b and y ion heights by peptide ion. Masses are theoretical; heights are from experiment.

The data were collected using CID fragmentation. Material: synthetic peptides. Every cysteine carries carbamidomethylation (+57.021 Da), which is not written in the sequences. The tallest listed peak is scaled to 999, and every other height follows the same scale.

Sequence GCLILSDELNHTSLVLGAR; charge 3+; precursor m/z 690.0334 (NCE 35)
218.059/60[b2] 303.178/70[y3] 331.143/170[b3] 416.262/120[y4] 444.228/150[b4] 477.280/20[y9++]
515.330/90[y5] 534.301/20[y10++] 557.312/120[b5] 590.844/20[y11++] 626.803/20[b11++] 628.414/60[y6]
644.344/50[b6] 655.365/50[y12++] 677.327/50[b12++] 712.878/140[y13++] 715.446/20[y7] 720.843/60[b13++]
756.394/629[y14++] 759.371/30[b7] 777.385/100[b14++] 812.936/999[y15++] 816.494/10[y8] 826.919/130[b15++]
869.478/819[y16++] 883.461/130[b16++] 911.972/40[b17++] 926.020/629[y17++] 1001.497/10[b9]

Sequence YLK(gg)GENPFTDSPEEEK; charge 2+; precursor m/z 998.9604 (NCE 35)
405.198/40[y3] 519.293/480[b3] 534.241/30[y4] 576.314/40[b4] 631.293/300[y5] 640.301/10[b10++]
683.817/20[b11++] 705.357/190[b5] 718.325/709[y6] 739.818/10[y13++] 819.400/370[b6] 833.352/250[y7]
860.887/909[y14++] 916.452/100[b7] 917.429/140[y15++] 925.908/80[b15++] 934.400/360[y8] 1063.521/150[b8]
1081.468/70[y9] 1164.568/140[b9] 1178.521/999[y10] 1279.595/410[b10] 1292.564/380[y11] 1366.627/210[b11]
1421.607/80[y12] 1478.628/759[y13] 1592.723/50[b13] 1720.766/20[y14] 1721.765/100[b14] 1850.808/20[b15]

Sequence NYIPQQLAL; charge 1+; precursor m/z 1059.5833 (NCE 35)
444.282/20[y4] 669.393/999[y6] 744.367/50[b6] 782.477/100[y7] 857.452/210[b7] 928.489/190[b8]

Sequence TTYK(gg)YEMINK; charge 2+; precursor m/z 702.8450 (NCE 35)
203.103/10[b2] 261.156/130[y2] 374.240/100[y3] 450.709/20[b6++] 505.280/200[y4] 520.266/30[y7++]
601.797/999[y8++] 608.304/150[b4] 634.323/160[y5] 652.321/90[y9++] 771.367/70[b5] 797.386/430[y6]
900.410/120[b6] 1031.450/80[b7] 1039.524/180[y7] 1144.534/170[b8] 1202.587/120[y8] 1258.577/70[b9]

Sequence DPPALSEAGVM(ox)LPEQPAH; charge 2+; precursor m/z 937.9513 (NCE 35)
310.140/20[b3] 324.167/150[y3] 381.177/70[b4] 452.225/50[y4] 494.261/130[b5] 547.769/10[y10++]
581.293/100[b6] 583.287/30[y11++] 678.321/999[y6] 691.324/30[y13++] 710.336/170[b7] 747.867/20[y14++]
781.373/450[b8] 783.385/80[y15++] 791.405/310[y7] 831.911/240[y16++] 838.394/170[b9] 880.438/460[y17++]
1037.508/150[y9] 1084.498/220[b11] 1094.530/490[y10] 1165.567/260[y11] 1197.582/639[b12] 1294.635/120[b13]
1381.642/230[y13] 1423.677/40[b14] 1494.726/50[y14] 1551.736/150[b15] 1565.763/10[y15] 1662.816/30[y16]
1719.826/40[b17]

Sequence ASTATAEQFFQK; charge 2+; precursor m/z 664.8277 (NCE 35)
260.124/39[b3] 275.171/176[y2] 331.161/118[b4] 422.240/705[y3] 432.209/157[b5] 449.227/59[y7++]
499.751/176[y8++] 503.246/235[b6] 535.269/59[y9++] 569.308/744[y4] 585.793/470[y10++] 629.309/59[y11++]
632.289/215[b7] 697.367/509[y5] 760.347/333[b8] 826.409/999[y6] 897.446/803[y7] 907.416/431[b9]
998.494/881[y8] 1054.484/255[b10] 1069.531/196[y9] 1170.579/39[y10] 1182.543/490[b11]

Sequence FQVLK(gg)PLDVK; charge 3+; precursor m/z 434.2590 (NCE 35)
147.113/10[y1] 246.181/230[y2] 276.134/180[b2] 286.176/260[y5++] 361.208/50[y3] 365.716/639[b5++]
375.203/150[b3] 407.245/240[y6++] 414.242/10[b6++] 463.787/100[y7++] 470.784/50[b7++] 474.292/20[y4]
488.287/330[b4] 513.321/260[y8++] 528.298/240[b8++] 571.345/999[y5] 577.832/30[b9++] 730.425/120[b5]